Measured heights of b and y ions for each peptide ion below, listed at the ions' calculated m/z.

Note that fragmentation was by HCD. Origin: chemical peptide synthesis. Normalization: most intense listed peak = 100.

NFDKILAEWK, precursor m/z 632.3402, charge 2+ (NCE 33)
147.113 51 y1
262.119 42 b2
333.192 100 y2
377.146 20 b3
444.271 7 y7²⁺
462.235 13 y3
501.785 15 y8²⁺
505.241 8 b4
533.272 38 y4
575.319 37 y9²⁺
618.325 25 b5
646.356 59 y5
731.409 9 b6
759.440 52 y6
802.446 7 b7
887.535 26 y7
931.488 19 b8
1002.562 56 y8
1117.568 5 b9
1149.630 4 y9

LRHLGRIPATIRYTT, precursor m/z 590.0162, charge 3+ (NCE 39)
120.066 20 y1
204.129 2 b3²⁺
221.113 10 y2
270.192 24 b2
289.182 4 b5²⁺
367.233 100 b6²⁺
407.251 18 b3
423.775 6 b7²⁺
461.753 8 y8²⁺
507.820 10 b9²⁺
520.335 10 b4
540.278 4 y4
558.343 55 b10²⁺
577.357 12 b5
614.885 14 b11²⁺
624.857 22 y11²⁺
653.362 14 y5
681.399 41 y12²⁺
749.928 39 y13²⁺
754.409 22 y6
825.446 27 y7
922.499 80 y8
1035.583 16 y9

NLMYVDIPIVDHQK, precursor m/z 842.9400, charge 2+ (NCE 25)
228.134 33 b2
359.175 39 b3
412.230 6 y3
522.238 24 b4
527.257 9 y4
621.307 12 b5
626.326 6 y5
663.856 12 y11²⁺
729.376 30 y12²⁺
736.333 15 b6
785.919 27 y13²⁺
836.462 100 y7
849.417 18 b7
949.547 21 y8
1064.573 52 y9
1163.642 36 y10
1326.705 33 y11
1457.746 9 y12

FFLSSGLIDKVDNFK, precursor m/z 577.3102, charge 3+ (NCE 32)
147.113 15 y1
294.181 12 y2
295.144 62 b2
375.711 2 y6²⁺
408.228 20 b3
433.224 3 y7²⁺
489.766 7 y8²⁺
523.251 12 y4
546.308 6 y9²⁺
574.819 16 y10²⁺
618.335 38 y11²⁺
622.320 12 y5
661.851 90 y12²⁺
718.393 100 y13²⁺
750.414 14 y6
791.927 19 y14²⁺
865.441 29 y7
978.525 24 y8
1091.609 3 y9
1148.631 7 y10
1235.663 6 y11
1322.695 7 y12

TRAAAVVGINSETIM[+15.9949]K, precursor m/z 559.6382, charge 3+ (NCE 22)
147.113 12 y1
285.672 8 b6²⁺
294.148 12 y2
335.206 15 b7²⁺
363.716 35 b8²⁺
419.702 15 y7²⁺
420.259 23 b9²⁺
476.244 15 y8²⁺
477.280 4 b10²⁺
504.755 15 y9²⁺
520.796 15 b11²⁺
554.289 58 y10²⁺
570.336 65 b6
637.323 19 y5
669.404 46 b7
724.355 38 y6
726.426 100 b8
838.398 85 y7
951.482 4 y8
1008.503 31 y9

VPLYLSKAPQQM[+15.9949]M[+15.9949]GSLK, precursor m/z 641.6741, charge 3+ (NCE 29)
147.113 7 y1
197.128 33 b2
260.197 3 y2
310.213 12 b3
404.250 3 y4
473.276 7 b4
477.723 1 y8²⁺
526.249 19 y9²⁺
551.286 3 y5
561.768 6 y10²⁺
586.360 2 b5
625.815 12 y11²⁺
669.331 34 y12²⁺
698.321 3 y6
725.873 48 y13²⁺
801.487 2 b7
807.405 100 y14²⁺
826.380 5 y7
863.947 47 y15²⁺
872.524 4 b8
912.473 14 y16²⁺
954.438 2 y8
1051.491 34 y9
1122.528 14 y10
1250.623 1 y11
1337.655 3 y12